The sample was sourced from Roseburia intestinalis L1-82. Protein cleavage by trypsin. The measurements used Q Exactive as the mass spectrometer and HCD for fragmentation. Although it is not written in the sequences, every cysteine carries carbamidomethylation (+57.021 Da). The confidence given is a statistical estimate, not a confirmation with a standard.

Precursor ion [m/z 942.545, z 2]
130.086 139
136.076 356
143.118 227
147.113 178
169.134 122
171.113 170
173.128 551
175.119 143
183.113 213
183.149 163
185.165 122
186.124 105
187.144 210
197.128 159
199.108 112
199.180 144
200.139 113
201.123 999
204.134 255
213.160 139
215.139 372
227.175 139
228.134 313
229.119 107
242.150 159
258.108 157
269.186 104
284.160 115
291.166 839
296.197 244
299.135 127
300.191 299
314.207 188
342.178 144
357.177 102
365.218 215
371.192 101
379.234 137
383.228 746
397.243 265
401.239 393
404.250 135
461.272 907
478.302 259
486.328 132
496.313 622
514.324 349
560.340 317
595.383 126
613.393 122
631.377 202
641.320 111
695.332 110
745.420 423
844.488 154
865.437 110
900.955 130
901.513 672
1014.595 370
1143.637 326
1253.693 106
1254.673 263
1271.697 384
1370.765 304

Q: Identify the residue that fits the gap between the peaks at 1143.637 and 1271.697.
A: The distance between the peaks is 128.060, which fits the residue mass of glutamine (Q), 128.059.

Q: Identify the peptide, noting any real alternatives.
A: SLVTLVQELGVNAVGISGK (prob. 99%)

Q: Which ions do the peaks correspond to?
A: y1-NH3+ = 130.086 | LG-CO internal = 143.118 | y1+ = 147.113 | LG internal = 171.113 | a2+ = 173.128 | b2-H2O+ = 183.113 | LV-CO internal = 185.165 | y2-H2O+ = 186.124 | TL-CO internal = 187.144 | TL-H2O internal = 197.128 | VQ-CO internal = 200.139 | b2+ = 201.123 | y2+ = 204.134 | LV internal = 213.160 | TL internal = 215.139 | VQ internal = 228.134 | QE internal = 258.108 | y3+ = 291.166 | LVT-H2O internal = 296.197 | b3+ = 300.191 | LVT internal = 314.207 | GVNA internal = 342.178 | VQE internal = 357.177 | QEL internal = 371.192 | b4-H2O+ = 383.228 | b4+ = 401.239 | y4+ = 404.250 | y5+ = 461.272 | a5+ = 486.328 | b5-H2O+ = 496.313 | b5+ = 514.324 | y6+ = 560.340 | b6-H2O+ = 595.383 | b6+ = 613.393 | y7+ = 631.377 | y8+ = 745.420 | y9+ = 844.488 | y10+ = 901.513 | y11+ = 1014.595 | y12+ = 1143.637 | y13-NH3+ = 1254.673 | y13+ = 1271.697 | y14+ = 1370.765

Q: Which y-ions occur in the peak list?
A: y1, y2, y3, y4, y5, y6, y7, y8, y9, y10, y11, y12, y13 and y14.

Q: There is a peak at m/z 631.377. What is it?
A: The peak at m/z 631.377 is the ion y7+, which here means the last 7 residues (AVGISGK), charge 1+.